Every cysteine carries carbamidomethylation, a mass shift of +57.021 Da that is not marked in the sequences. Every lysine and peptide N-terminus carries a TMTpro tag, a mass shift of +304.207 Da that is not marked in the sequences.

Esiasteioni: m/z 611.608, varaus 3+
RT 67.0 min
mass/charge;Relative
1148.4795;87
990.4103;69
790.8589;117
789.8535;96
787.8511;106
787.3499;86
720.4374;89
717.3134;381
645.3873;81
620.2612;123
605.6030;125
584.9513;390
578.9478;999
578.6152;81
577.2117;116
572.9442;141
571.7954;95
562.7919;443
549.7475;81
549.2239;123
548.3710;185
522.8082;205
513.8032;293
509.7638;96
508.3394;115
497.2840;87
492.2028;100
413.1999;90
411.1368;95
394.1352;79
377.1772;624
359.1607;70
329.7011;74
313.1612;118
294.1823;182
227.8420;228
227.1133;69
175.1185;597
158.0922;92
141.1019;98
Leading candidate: RGS(ph)ASGSEPAGDSDR (high, 99%)
Mods: phosphorylation on S3
Calculated mass: 1831.8022 Da
Explained intensity: 53%
Bond coverage: 8 of 14
Protein's organism: Homo sapiens
Observed mass: 1831.802 Da
Interpreted peaks: parent-H3PO4+++ at 578.9478, y3 at 377.1772, y1 at 175.1185, y7 at 717.3134, b3-H3PO4++ at 294.1823, parent-H2O+++ at 605.6030, y5 at 549.2239, y6 at 620.2612, y4 at 492.2028, b8-H3PO4++ at 509.7638, y1-NH3 at 158.0922, b5-H2O++ at 413.1999, y12 at 1148.4795, b8-H2O++ at 549.7475, b4-H3PO4++ at 329.7011, y7++ at 359.1607, y10 at 990.4103

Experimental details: Biological source: Homo sapiens. The sample: method: TMTpro 18-plex, Orbitrap HCD MS2. Proteolysis: trypsin. Fragmented using HCD.